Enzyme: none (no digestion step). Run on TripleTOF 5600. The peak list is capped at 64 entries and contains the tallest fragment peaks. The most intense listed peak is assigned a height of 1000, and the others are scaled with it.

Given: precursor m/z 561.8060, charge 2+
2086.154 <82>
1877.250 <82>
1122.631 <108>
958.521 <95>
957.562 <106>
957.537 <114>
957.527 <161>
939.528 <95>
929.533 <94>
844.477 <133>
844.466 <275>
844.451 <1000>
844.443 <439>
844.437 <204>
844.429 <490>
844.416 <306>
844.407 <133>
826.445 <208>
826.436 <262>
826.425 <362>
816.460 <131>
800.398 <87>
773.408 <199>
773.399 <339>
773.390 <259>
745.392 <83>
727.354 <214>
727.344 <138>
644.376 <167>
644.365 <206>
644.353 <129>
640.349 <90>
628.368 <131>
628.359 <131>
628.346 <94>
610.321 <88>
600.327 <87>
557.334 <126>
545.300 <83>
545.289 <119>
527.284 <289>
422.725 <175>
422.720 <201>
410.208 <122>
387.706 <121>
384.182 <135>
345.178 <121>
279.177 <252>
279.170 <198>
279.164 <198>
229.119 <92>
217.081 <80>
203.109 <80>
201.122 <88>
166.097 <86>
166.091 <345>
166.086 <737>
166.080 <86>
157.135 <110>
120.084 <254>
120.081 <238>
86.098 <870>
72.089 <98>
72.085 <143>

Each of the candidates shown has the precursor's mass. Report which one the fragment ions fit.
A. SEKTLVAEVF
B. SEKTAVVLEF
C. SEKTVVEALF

Option C: SEKTVVEALF. b and y ion matches: 4 for A, 4 for B and 10 for C.

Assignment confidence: 99%
Peak identities: {"86.098": "imm. L/I", "166.086": "y1", "844.443": "b8", "527.284": "b5-H2O", "826.436": "b8-H2O", "120.081": "imm. F", "644.365": "b6", "773.408": "b7", "279.170": "y2", "422.725": "b8(2+)", "957.527": "b9", "345.178": "b3", "545.289": "b5", "939.528": "b9-H2O", "929.533": "a9", "217.081": "b2"}